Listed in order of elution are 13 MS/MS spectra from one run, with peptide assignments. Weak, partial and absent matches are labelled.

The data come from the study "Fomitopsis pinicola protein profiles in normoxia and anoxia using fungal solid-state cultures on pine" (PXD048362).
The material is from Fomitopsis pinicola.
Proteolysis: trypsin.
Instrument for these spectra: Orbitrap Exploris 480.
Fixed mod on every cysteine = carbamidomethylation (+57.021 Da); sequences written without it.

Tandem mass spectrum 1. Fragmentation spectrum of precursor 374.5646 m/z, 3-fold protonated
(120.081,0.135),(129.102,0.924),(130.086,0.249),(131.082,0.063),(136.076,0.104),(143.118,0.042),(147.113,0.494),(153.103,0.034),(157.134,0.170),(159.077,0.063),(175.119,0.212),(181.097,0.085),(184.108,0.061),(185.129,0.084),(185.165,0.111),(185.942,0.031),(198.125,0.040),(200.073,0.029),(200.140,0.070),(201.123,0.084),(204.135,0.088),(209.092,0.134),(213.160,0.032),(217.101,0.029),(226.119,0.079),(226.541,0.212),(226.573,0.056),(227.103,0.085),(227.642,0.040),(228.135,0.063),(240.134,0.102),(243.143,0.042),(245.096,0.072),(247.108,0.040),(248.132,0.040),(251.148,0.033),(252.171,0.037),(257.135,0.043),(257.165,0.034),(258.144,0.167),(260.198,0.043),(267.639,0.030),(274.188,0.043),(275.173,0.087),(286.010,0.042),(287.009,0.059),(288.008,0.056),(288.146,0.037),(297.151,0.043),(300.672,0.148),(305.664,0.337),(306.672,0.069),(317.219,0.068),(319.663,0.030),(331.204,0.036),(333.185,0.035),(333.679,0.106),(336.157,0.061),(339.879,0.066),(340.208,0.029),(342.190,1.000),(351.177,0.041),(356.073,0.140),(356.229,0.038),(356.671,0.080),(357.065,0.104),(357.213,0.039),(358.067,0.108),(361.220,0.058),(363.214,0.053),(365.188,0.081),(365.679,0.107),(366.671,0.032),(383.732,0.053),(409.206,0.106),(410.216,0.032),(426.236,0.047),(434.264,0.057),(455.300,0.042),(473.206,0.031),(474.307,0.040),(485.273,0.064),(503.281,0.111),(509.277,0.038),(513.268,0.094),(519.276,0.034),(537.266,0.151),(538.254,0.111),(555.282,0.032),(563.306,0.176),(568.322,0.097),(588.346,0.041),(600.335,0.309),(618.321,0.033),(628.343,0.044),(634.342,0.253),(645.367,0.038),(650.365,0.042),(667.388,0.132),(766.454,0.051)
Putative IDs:
#1 NKLVVNHLGK (confidence 0.99)
Mass error: +0.3 ppm
Measured neutral mass: 1120.672 Da
Matched peaks: y1 (147.11) | y2 (204.14) | y3 (317.22) | y4++ (227.64) | y5 (568.32) | y6 (667.39) | y7 (766.45) | y7++ (383.73) | b2 (243.14) | b3 (356.23) | b4 (455.30) | y1-H2O (129.10) | y1-NH3 (130.09) | y6-NH3 (650.37) | b2-NH3 (226.12)

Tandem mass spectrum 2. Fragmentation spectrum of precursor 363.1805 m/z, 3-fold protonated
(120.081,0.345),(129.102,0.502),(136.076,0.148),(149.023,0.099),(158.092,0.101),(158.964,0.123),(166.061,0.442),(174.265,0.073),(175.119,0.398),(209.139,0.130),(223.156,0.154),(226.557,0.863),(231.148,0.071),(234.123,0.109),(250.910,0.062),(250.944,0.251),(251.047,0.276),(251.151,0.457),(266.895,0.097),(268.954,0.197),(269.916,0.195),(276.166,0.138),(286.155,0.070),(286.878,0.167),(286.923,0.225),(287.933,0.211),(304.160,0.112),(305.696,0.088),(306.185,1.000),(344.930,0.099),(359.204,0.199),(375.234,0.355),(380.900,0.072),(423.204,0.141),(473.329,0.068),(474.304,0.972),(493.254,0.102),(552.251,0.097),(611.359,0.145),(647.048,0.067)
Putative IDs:
#1 KM(ox)FEIM(ox)TR (confidence 0.90)
Mass error: -0.5 ppm
Measured neutral mass: 1086.520 Da
Matched peaks: y1 (175.12) | y2 (276.17) | b3 (423.20) | b4 (552.25) | y1-NH3 (158.09) | y3-CH4SO (359.20) | imm(F) (120.08)

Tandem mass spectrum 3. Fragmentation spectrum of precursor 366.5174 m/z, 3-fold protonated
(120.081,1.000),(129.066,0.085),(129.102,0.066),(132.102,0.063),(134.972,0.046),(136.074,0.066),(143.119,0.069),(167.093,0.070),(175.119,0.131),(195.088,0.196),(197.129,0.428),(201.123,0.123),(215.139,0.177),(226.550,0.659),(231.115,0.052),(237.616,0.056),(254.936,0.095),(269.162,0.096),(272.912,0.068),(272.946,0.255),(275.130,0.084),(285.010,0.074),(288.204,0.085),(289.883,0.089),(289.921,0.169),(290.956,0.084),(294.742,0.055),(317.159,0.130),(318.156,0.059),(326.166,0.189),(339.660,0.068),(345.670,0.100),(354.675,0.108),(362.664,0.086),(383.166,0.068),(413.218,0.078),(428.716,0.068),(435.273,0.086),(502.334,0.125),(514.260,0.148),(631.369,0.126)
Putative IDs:
#1 ELFGHTGSHL (confidence 0.99)
Mass error: +0.2 ppm
Measured neutral mass: 1096.530 Da
Matched peaks: y1 (132.10) | y2 (269.16) | y4 (413.22) | y5 (514.26) | y6++ (326.17) | y7++ (354.68) | y6-H2O++ (317.16) | y7-H2O++ (345.67) | a2 (215.14) | int. HTGS (383.17) | imm(F) (120.08)

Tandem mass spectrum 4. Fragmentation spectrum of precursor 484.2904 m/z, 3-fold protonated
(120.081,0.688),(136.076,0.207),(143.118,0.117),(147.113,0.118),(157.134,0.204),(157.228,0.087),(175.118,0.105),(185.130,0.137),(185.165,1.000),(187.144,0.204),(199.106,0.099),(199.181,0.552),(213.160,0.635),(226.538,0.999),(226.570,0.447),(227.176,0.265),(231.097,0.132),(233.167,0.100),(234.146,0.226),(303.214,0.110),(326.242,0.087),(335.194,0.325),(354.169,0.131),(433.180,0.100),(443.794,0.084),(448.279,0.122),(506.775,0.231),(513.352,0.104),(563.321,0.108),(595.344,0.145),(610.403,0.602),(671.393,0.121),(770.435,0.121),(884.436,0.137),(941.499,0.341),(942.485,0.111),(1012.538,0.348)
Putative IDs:
#1 LVLIAGNCPPLRK (confidence 0.99)
Mass error: +0.3 ppm
Measured neutral mass: 1449.849 Da
Matched peaks: y1 (147.11) | y2 (303.21) | y4 (513.35) | y5 (610.40) | y6 (770.44) | y8 (941.50) | y9 (1012.54) | y9++ (506.78) | b2 (213.16) | b3 (326.24) | a2 (185.17)

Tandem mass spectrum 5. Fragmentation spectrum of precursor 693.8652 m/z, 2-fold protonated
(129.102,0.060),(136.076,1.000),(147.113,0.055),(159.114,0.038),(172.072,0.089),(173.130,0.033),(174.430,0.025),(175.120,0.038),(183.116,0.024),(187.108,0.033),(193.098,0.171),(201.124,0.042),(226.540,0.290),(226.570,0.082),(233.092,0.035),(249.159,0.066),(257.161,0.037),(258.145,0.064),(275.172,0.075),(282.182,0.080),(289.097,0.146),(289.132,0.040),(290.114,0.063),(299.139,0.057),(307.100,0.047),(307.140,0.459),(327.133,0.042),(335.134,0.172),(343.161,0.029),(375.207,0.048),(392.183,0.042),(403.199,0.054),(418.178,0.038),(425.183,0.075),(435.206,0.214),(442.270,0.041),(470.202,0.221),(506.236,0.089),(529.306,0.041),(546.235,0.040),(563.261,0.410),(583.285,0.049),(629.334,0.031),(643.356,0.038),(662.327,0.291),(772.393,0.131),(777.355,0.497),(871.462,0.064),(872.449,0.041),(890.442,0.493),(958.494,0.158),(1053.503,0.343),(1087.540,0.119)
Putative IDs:
#1 VSLESVENSPAVR (confidence 0.90)
Mass error: +0.6 ppm
Measured neutral mass: 1385.716 Da
Matched peaks: y1 (175.12) | y4 (442.27) | y5 (529.31) | y6 (643.36) | y7 (772.39) | y8 (871.46) | y9 (958.49) | y10 (1087.54) | b2 (187.11) | y2-NH3 (257.16) | b3-H2O (282.18) | a2 (159.11)
Looks chimeric with: GGGYYLDVGACQK, 2+, precursor 694.32. Ions: y1 (147.11) | b3 (172.07) | y2 (275.17) | b4 (335.13) | y4 (506.24) | y5 (563.26) | y6 (662.33) | y7 (777.36) | y8 (890.44) | y9 (1053.50)

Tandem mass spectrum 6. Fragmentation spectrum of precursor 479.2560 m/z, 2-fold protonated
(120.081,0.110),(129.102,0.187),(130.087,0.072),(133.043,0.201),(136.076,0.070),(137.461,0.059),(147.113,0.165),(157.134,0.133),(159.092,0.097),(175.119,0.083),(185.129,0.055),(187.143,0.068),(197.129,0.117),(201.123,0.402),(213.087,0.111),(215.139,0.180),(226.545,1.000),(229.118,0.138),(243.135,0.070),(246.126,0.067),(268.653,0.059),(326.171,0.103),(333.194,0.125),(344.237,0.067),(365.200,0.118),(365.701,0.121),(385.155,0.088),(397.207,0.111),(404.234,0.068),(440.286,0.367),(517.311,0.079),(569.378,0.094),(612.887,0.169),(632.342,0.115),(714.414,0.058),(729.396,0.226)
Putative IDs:
#1 VEPDLAWK (confidence 0.99)
Mass error: +0.7 ppm
Measured neutral mass: 956.497 Da
Matched peaks: y1 (147.11) | y2 (333.19) | y3 (404.23) | y4 (517.31) | y5 (632.34) | y6 (729.40) | y6++ (365.20) | b2 (229.12) | b3 (326.17) | y1-H2O (129.10) | y1-NH3 (130.09) | a2 (201.12) | int. PDLA (397.21) | imm(W) (159.09)

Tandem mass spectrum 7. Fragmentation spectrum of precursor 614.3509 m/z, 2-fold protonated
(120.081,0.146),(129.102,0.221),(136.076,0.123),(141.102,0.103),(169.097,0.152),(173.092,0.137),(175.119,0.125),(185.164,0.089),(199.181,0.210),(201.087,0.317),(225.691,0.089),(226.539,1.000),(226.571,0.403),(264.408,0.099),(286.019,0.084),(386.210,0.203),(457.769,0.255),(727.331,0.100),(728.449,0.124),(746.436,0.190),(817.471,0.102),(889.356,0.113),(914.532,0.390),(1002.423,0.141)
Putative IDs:
#1 AEIPALASSGIAK (confidence 0.90)
Mass error: +0.2 ppm
Measured neutral mass: 1226.687 Da
Matched peaks: y8 (746.44) | y9 (817.47) | y10 (914.53) | y10++ (457.77) | b2 (201.09) | y1-H2O (129.10) | a2 (173.09)

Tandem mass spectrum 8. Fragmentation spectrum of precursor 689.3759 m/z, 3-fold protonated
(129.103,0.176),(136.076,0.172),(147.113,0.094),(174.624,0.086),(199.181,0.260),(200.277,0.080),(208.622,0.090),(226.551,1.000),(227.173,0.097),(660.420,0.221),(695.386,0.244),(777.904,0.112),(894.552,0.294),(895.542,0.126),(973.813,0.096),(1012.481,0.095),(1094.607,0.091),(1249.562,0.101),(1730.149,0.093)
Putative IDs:
#1 ILEGVETEDSVPARLPNVK (confidence 0.60)
Measured neutral mass: 2065.106 Da
Matched peaks: y1 (147.11) | y8 (894.55) | y14++ (777.90) | b2 (227.17) | y1-H2O (129.10) | a2 (199.18)

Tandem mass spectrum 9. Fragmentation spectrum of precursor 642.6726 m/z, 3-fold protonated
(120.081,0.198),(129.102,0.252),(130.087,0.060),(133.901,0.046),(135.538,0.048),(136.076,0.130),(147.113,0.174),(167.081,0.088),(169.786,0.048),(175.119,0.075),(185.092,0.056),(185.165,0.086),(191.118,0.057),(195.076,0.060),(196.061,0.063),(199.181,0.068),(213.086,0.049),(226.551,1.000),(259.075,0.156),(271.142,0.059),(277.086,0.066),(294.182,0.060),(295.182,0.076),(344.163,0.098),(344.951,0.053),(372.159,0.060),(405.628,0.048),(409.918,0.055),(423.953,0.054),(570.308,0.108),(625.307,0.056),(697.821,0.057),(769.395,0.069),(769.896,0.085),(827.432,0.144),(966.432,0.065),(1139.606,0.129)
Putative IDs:
#1 EM(ox)IIVANPSKPFTYTAK (confidence 0.90)
Mass error: -0.4 ppm
Measured neutral mass: 1924.996 Da
Matched peaks: y1 (147.11) | y7 (827.43) | y10 (1139.61) | y10++ (570.31) | b2 (277.09) | y1-H2O (129.10) | y1-NH3 (130.09) | b2-CH4SO (213.09) | b2-H2O (259.08) | b3-H2O (372.16) | b7-H2O (769.40) | imm(F) (120.08) | imm(Y) (136.08)

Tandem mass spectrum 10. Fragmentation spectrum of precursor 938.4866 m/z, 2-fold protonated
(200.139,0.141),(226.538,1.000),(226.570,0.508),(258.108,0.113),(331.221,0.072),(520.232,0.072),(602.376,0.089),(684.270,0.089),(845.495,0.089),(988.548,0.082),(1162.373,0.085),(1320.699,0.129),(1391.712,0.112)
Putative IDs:
#1 QVGEAASAMSVSGVWGVIK (confidence 0.60)
Measured neutral mass: 1874.959 Da
Matched peaks: y5 (602.38) | y8 (845.50) | y13 (1320.70) | y14 (1391.71) | a2 (200.14) | int. GEA (258.11)

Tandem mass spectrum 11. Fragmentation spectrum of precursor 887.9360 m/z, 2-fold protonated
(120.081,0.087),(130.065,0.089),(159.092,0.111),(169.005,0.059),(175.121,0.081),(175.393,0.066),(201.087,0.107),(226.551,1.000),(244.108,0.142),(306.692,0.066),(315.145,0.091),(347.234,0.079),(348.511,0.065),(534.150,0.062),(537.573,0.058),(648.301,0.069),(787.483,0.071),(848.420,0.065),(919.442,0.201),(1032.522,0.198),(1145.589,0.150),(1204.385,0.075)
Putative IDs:
#1 GWAEWLIEDQAEVTK (confidence 0.90)
Mass error: +0.0 ppm
Measured neutral mass: 1773.857 Da
Matched peaks: y3 (347.23) | y8 (919.44) | y9 (1032.52) | y10 (1145.59) | b2 (244.11) | b3 (315.15) | imm(W) (159.09)

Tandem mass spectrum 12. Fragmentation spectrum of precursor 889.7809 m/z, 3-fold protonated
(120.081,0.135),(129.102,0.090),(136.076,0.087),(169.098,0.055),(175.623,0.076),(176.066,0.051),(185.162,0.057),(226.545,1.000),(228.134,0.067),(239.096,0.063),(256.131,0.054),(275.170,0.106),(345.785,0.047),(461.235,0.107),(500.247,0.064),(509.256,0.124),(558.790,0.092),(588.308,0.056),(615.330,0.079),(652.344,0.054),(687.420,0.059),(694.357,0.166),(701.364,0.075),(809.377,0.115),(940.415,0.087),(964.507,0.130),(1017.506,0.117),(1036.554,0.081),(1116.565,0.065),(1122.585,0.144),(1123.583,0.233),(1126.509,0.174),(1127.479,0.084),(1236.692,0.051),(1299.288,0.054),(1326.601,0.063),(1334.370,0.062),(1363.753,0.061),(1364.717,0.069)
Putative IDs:
#1 QGTKPATEGFVLIAQWMDGTNFQK (confidence 0.90)
Mass error: +1.7 ppm
Measured neutral mass: 2666.321 Da
Matched peaks: y2 (275.17) | y6 (694.36) | y7 (809.38) | y8 (940.42) | y9 (1126.51) | b10 (1017.51) | b10++ (509.26) | b11 (1116.57) | b11++ (558.79) | b12++ (615.33) | y1-H2O (129.10) | b10-H2O++ (500.25) | imm(F) (120.08)

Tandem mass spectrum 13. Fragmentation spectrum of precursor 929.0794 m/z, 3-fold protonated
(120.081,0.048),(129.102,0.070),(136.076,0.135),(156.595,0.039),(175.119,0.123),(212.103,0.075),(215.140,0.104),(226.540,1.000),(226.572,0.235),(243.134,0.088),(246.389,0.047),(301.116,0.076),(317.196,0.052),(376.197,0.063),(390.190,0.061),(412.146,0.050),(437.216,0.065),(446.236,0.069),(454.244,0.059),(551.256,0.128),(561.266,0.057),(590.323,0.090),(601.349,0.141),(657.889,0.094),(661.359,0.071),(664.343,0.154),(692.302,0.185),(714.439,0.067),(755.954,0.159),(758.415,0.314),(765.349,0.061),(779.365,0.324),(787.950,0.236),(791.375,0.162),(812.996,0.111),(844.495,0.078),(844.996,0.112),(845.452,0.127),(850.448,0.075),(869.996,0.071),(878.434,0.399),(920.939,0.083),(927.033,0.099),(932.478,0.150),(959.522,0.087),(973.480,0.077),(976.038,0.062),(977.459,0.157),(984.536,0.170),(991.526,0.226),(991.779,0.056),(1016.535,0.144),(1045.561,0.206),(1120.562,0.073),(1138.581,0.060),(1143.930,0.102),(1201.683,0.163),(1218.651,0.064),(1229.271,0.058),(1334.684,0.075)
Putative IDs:
#1 ELGENWSDKPNDYLM(ox)WVMDEAAR (confidence 0.90)
Mass error: +0.1 ppm
Measured neutral mass: 2784.216 Da
Matched peaks: y1 (175.12) | y3 (317.20) | y4 (446.24) | y5 (561.27) | y6 (692.30) | y7 (791.38) | y8 (977.46) | b2 (243.13) | a2 (215.14) | imm(Y) (136.08)